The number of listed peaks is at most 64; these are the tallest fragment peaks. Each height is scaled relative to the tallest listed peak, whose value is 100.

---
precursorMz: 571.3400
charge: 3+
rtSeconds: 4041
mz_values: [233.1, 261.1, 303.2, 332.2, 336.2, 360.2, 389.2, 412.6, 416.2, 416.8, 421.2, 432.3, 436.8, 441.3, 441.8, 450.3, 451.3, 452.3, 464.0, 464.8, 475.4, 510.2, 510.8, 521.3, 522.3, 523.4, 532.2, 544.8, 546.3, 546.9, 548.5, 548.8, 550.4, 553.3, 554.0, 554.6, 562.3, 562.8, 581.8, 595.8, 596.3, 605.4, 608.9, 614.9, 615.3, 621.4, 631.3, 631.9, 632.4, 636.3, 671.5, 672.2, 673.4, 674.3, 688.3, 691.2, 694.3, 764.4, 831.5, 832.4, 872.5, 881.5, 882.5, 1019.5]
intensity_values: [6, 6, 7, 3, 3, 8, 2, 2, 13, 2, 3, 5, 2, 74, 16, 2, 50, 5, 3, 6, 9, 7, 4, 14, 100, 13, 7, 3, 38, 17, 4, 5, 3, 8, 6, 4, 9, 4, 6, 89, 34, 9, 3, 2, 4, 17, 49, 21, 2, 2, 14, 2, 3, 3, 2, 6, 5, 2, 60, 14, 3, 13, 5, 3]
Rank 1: (+304.21)-AVPVC(+57.02)PYVAK(+304.21)
Confidence in the match: 99%
Molecular formula: C67[13C]14H132N14[15N]4O19S | Explained intensity: 69% | From protein: N-acetyltransferase domain-containing protein (KY5_0042c, A0A291Q0C0) | Residues: 75-84 | Organism: Streptomyces formicae | Precursor neutral mass: 1710.998 Da
Assigned peaks: 416.2: b5^2, 441.3: y5^2, 451.3: y1, 452.3: y1+i, 464.8: b6^2, 475.4: b2, 521.3: y6^2, 522.3: y2, 523.4: y2+i, 546.3: b7^2, 595.8: b8^2, 621.4: y3, 631.3: b9^2, 671.5: b4, 831.5: b5, 832.4: b5+i, 881.5: y5, 882.5: y5+i

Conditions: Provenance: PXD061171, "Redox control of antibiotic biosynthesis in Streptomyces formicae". In terms of species, the sample is from Streptomyces formicae. Sample conditions: material: whole-cell biomass; medium: SFM agar; time: 5 days growth. The peptides result from digestion with trypsin. Note that the data were acquired on Orbitrap Eclipse with CID fragmentation. Fragment m/z values are accurate only to about 0.5.